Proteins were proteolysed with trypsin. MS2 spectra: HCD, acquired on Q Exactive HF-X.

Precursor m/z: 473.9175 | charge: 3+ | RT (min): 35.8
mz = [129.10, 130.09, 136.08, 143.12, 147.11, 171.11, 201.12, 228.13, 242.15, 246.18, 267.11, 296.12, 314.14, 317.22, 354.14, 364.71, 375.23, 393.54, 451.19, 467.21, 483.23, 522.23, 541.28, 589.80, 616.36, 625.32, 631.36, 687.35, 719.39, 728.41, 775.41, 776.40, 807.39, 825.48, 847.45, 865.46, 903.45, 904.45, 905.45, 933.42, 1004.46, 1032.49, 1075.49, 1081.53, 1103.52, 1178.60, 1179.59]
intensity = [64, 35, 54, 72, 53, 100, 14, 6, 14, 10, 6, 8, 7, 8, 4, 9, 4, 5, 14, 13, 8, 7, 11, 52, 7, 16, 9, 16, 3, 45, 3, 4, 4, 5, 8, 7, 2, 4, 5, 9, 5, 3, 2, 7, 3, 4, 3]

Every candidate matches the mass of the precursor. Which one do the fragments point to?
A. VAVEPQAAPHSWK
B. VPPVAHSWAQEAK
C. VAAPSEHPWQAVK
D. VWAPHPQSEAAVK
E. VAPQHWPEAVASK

VAAPSEHPWQAVK, choice C. Matched fragment ions of the b and y series: 3 for A, 1 for B, 15 for C, 6 for D and 3 for E.

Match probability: 0.99
Fragment ions:
b2	171.11
a2	143.12
y1-H2O	129.10
y1	147.11
y10 2+	589.80
y6	728.41
y1-NH3	130.09
y11 2+	625.32
internal-PSEH	451.19
b3	242.15
y9 2+	541.28
y2	246.18
y5	631.36
y6 2+	364.71
internal-PWQA	483.23
y3	317.22
internal-PSE-H2O	296.12
y9	1081.53
y7	865.46
internal-PSE	314.14
internal-EH	267.11
y10 3+	393.54
y10	1178.60
internal-SEH	354.14
b10	1103.52